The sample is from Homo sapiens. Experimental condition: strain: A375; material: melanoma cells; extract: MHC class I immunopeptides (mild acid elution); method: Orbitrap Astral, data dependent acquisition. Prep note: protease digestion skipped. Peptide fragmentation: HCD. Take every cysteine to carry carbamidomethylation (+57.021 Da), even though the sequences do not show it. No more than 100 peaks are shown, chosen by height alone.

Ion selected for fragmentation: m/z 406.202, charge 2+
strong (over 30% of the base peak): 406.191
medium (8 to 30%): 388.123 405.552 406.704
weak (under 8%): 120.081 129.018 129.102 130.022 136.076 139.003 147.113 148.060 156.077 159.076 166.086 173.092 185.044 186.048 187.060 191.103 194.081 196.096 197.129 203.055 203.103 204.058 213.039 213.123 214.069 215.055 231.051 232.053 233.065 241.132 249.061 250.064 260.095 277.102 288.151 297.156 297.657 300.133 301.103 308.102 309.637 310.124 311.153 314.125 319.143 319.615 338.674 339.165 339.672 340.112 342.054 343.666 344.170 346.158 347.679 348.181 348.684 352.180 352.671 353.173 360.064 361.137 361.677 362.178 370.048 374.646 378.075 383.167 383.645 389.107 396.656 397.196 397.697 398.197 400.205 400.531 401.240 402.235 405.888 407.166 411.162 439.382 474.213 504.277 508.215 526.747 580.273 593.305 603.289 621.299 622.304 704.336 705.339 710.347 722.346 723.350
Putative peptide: TGDHPITA (99%)
PTMs: none
Formula: C34H54N10O13
Monoisotopic mass: 810.3872 Da
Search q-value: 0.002
Precursor neutral mass: 810.389 Da
Ion assignments:
mz,ion
191.103,y2
401.240,y4
710.347,y7
159.076,b2
411.162,b4
508.215,b5
621.299,b6
311.153,b6++
722.346,b7
361.677,b7++
173.092,y2-H2O
603.289,b6-H2O
704.336,b7-H2O
352.671,b7-H2O++
383.167,a4
593.305,a6
397.196,parent-H2O++
407.166,int. GDHP
353.173,b7-H2O++ M+1
362.178,b7++ M+1
397.697,parent-H2O++ M+1
398.197,parent-H2O++ M+2
622.304,b6 M+1
705.339,b7-H2O M+1
723.350,b7 M+1